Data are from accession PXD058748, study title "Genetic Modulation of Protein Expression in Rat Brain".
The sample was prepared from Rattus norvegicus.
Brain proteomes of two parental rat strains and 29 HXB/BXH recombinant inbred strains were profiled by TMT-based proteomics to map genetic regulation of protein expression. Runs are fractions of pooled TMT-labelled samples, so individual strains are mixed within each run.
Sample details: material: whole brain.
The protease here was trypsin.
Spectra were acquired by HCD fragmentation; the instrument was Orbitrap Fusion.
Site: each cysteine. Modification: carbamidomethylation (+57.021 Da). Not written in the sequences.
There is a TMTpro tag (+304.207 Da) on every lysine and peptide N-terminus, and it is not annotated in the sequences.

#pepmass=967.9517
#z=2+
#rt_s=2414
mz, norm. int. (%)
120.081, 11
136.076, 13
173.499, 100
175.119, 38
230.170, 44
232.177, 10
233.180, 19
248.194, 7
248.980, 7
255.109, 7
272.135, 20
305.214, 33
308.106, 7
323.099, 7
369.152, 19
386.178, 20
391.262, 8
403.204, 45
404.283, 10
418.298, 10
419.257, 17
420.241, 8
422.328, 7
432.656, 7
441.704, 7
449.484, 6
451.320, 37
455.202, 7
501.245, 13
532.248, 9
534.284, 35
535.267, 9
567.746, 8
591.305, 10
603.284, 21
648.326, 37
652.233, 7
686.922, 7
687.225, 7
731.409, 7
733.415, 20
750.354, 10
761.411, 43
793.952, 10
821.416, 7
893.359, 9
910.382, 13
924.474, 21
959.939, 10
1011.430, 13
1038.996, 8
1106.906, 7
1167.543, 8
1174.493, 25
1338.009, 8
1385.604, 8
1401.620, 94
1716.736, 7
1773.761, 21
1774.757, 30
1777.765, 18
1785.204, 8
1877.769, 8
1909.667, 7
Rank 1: NDGGIYTCFAENNR [99%]
Mods: only the fixed ones | Elemental formula: C75[13C]7H124N22[15N]2O28S | Calculated monoisotopic mass: 1933.8913 Da | Mass error: -1.3 ppm | Matched intensity: 52% | Backbone bonds with an ion: 12 of 13 | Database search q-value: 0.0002
Fragment ions: 175.12 [y1 +R], 403.20 [y3 +NN], 532.25 [y4 +E], 603.28 [y5 +A], 750.35 [y6 +F], 910.38 [y7 +C], 1011.43 [y8 +T], 1174.49 [y9 +Y], 1401.62 [y12 +GGI], 419.26 [b1 +N], 534.28 [b2 +D], 591.31 [b3 +G], 648.33 [b4 +G], 761.41 [b5 +I], 924.47 [b6 +Y], 272.14 [y2-NH3], 386.18 [y3-NH3], 893.36 [y7-NH3], 1167.54 [b8-H2O], 391.26 [a1], 733.42 [a5], 308.11 [int. CF], 120.08 [Imm-F], 136.08 [Imm-Y], 305.21 [whole tag]